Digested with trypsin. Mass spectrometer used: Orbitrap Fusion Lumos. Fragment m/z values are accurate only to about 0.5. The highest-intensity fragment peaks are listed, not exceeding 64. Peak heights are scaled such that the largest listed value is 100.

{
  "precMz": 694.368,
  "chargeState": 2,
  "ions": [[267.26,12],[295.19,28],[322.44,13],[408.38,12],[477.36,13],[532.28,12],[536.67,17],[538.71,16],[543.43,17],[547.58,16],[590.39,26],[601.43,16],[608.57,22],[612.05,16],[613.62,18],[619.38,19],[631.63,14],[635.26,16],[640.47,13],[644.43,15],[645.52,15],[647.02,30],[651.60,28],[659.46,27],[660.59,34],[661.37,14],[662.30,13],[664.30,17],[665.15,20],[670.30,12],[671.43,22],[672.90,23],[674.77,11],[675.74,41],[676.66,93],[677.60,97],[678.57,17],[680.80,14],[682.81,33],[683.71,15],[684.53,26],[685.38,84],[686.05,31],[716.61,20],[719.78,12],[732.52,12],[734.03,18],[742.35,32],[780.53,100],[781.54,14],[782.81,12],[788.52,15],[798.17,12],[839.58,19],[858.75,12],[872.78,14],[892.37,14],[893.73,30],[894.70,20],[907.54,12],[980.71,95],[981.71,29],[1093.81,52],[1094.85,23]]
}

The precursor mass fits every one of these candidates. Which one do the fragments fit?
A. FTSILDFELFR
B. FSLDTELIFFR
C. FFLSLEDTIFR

FFLSLEDTIFR, candidate C. Count the b and y ions that match: 2 for A, 1 for B and 11 for C.

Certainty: 0.99
Fragment matches: 267.26 a2, 295.19 b2, 322.44 y2, 408.38 b3, 477.36 b4-18, 536.67 y4, 547.58 y9(2+), 608.57 b5, 651.60 y5, 685.38 precursor-18(2+), 780.53 y6, 781.54 y6 iso1, 893.73 y7, 894.70 y7 iso1, 980.71 y8, 981.71 y8 iso1, 1093.81 y9, 1094.85 y9 iso1